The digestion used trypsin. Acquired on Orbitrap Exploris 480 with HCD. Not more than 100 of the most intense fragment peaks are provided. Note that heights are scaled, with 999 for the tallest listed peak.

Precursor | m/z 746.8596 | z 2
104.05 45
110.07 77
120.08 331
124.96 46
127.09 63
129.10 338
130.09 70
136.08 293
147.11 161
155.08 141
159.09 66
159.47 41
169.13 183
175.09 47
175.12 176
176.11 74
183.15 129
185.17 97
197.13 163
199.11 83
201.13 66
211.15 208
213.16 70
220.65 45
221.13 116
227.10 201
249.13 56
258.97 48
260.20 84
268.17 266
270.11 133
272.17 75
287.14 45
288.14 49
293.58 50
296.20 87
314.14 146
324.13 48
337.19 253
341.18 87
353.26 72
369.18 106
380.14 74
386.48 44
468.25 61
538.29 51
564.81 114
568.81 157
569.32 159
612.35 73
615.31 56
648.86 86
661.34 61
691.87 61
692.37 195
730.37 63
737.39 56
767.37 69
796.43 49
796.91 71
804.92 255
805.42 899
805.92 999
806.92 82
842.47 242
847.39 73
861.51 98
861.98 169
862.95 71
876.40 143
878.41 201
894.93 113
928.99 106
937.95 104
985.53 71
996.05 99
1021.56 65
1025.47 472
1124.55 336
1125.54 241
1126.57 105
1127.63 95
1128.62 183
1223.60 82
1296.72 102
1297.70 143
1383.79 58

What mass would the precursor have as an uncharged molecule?
The value is 1491.705 Da, the product of (m/z − 1.00728) and 2.

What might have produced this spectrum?
GDPVVFSQDEFPR
Conf.: 0.99
Alternatives: none found

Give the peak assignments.
y8: 1025.47
y9: 1124.55
imm. F: 120.08
y7: 878.41
y1: 175.12
b3: 270.11
b4: 369.18
a4: 341.18
y10: 1223.60
y2: 272.17
b5: 468.25
b6: 615.31

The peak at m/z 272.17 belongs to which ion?
The ion at m/z 272.17 is y2, corresponding to the last 2 residues (PR), charge 1+.

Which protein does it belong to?
Acetyl-CoA acetyltransferase (DEACI_1120, A0A8S0XVR6), residues 209 to 221.